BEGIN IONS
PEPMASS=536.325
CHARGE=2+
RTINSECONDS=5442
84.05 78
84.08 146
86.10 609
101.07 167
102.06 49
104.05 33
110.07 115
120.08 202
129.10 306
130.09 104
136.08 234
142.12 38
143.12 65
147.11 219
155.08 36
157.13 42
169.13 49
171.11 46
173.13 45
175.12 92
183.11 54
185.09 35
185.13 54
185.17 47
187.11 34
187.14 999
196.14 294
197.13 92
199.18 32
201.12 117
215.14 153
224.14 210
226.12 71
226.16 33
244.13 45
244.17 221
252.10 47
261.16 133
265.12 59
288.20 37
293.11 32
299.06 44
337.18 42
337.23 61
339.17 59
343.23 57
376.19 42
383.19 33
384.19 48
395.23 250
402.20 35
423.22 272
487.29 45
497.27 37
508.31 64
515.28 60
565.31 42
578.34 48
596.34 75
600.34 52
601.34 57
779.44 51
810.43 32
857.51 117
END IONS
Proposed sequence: TISSGLGIVPK
Assignment confidence: probable, 90%
Other possibilities: -
Formula: C48H86N12O15; Calculated monoisotopic mass: 1070.6336 Da; Intensity explained: 43%; Cleavages seen: 4 of 10; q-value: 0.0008; Species: Caenorhabditis elegans
Marked peaks: 147.11 = y1 | 244.17 = y2 | 343.23 = y3 | 857.51 = y9 | 215.14 = b2 | 129.10 = y1-H2O | 130.09 = y1-NH3 | 226.16 = y2-H2O | 197.13 = b2-H2O | 187.14 = a2 | 84.08 = immonium K-NH3 | 86.10 = immonium L/I

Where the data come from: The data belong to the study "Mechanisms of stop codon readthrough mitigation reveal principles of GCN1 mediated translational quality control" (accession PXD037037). The study covers Caenorhabditis elegans and Homo sapiens. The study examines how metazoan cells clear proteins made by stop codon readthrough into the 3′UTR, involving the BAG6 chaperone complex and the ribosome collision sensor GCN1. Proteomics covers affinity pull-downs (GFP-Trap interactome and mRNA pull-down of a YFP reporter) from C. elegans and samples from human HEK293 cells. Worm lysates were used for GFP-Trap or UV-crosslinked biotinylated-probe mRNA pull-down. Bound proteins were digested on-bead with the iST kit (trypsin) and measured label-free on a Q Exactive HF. Proteins were digested with trypsin. Fragmentation: HCD; instrument: Q Exactive HF.